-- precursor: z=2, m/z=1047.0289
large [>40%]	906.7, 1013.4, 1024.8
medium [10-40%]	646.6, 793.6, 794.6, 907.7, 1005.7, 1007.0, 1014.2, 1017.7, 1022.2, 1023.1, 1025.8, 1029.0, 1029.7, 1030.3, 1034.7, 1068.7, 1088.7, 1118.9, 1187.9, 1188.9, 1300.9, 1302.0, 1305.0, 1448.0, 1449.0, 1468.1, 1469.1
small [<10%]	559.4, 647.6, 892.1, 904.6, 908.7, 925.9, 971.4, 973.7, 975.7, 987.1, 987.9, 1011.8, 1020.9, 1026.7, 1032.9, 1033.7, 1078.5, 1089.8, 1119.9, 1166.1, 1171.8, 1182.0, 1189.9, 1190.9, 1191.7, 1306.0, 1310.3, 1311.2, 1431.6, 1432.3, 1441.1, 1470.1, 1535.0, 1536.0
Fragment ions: 559.4 (y5), 646.6 (y6), 793.6 (y7), 906.7 (y8), 1005.7 (y9), 1118.9 (y10), 1305.0 (y12), 1468.1 (y13), 904.6 (b7), 975.7 (b8), 1088.7 (b9), 1187.9 (b10), 1300.9 (b11), 1448.0 (b12), 1535.0 (b13), 1171.8 (y11-H2O), 647.6 (y6 13C), 794.6 (y7 13C), 907.7 (y8 13C), 1089.8 (b9 13C), 1119.9 (y10 13C), 1302.0 (b11 13C), 1306.0 (y12 13C), 1469.1 (y13 13C), 1536.0 (b13 13C)
Rank 1: YGEYLYDALVIFSPSVEK
Confidence: high, 99%
Lower-ranked matches: none
Theoretical neutral mass: 2092.0405 Da
Matched intensity: 40%
Bonds covered: 9 of 17
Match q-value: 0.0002
Precursor neutral mass: 2092.043 Da

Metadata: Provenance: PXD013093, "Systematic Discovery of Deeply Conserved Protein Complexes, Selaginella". Sampled organism(s): Selaginella moellendorffii. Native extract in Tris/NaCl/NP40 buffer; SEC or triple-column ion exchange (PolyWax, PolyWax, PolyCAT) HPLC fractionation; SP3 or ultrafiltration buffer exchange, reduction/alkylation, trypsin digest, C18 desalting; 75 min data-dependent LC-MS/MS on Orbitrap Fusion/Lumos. Experimental condition: run type: fraction series; material: green tissue; extract: native protein extract, size exclusion chromatography; fraction: SEC fraction 05. Peptides were generated by digestion with trypsin. Analysis was carried out on Orbitrap Fusion Lumos. Expect fragment mass errors of up to 0.5 m/z.